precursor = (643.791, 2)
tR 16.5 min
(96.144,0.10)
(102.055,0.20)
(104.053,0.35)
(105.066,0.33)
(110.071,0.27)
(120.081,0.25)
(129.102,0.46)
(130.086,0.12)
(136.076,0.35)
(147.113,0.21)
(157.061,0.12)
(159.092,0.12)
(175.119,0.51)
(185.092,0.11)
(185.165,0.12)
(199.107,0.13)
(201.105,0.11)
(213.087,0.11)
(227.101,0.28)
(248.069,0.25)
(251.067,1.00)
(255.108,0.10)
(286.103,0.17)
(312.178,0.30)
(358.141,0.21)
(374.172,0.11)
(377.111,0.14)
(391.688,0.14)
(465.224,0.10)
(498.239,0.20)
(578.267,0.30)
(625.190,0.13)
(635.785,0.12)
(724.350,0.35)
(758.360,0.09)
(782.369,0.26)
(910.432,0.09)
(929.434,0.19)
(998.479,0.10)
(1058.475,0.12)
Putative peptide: no peptide assigned

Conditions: The sample: organism: Heteractis magnifica; material: tentacle tissue. The digest was prepared with trypsin. Fragmentation by HCD; spectra measured on Q Exactive.